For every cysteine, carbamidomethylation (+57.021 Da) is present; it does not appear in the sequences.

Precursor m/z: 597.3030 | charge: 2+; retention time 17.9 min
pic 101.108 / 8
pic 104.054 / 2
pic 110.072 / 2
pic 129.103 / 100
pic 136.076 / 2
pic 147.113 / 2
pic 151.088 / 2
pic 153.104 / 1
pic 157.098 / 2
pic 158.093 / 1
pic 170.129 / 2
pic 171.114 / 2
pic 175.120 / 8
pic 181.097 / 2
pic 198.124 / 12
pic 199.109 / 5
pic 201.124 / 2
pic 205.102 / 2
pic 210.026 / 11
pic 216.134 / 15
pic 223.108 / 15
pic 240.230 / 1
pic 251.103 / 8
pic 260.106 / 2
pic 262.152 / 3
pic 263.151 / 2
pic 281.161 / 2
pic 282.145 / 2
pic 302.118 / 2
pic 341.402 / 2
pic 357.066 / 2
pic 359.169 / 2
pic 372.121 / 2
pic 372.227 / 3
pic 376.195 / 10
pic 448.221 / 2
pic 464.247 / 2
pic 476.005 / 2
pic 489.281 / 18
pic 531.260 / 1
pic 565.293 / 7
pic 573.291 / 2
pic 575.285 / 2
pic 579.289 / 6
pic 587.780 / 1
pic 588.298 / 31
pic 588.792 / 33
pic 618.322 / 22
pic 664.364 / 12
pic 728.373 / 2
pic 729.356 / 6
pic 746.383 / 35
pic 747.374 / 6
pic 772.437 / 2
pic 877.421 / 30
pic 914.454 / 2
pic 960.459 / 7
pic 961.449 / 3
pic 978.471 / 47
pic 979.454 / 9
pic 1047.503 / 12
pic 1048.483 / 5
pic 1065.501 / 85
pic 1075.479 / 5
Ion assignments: a1 = 101.108, M immonium = 104.054, y1-NH3 = 158.093, y1 = 175.120, b2-H2O = 198.124, b2-NH3 = 199.109, b2 = 216.134, int. MQ = 260.106, y2 = 262.152, y3-NH3 = 359.169, y3 = 376.195, b4 = 448.221, y4 = 489.281, parent-H2O++ = 588.298, parent-NH3++ = 588.792, y5 = 618.322, y6-H2O = 728.373, y6-NH3 = 729.356, y6 = 746.383, y7 = 877.421, y8-H2O = 960.459, y8-NH3 = 961.449, y8 = 978.471, y9-NH3 = 1048.483, y9 = 1065.501
Candidate: KSTMQELNSR, 99%
PTMs: none
Formula: C47H84N16O18S
Theoretical neutral mass: 1192.5870 Da
Share of listed intensity explained: 62%
Bonds covered: 9 of 9
Protein: Keratin, type I cytoskeletal 9 (KRT9, P35527)
Protein positions: 154-163
Organism: Homo sapiens
Measured neutral mass: 1192.591 Da
Stretches of unproven order: none

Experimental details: Taxonomy: Homo sapiens. Sample details: strain: HUVEC; material: endothelial cell lysate immunoprecipitate; treatment: untreated; time: 0 min; extract: control IP (mouse IgG); method: nanoLC-MS/MS Q Exactive, label-free DDA. Fragmentation used: HCD.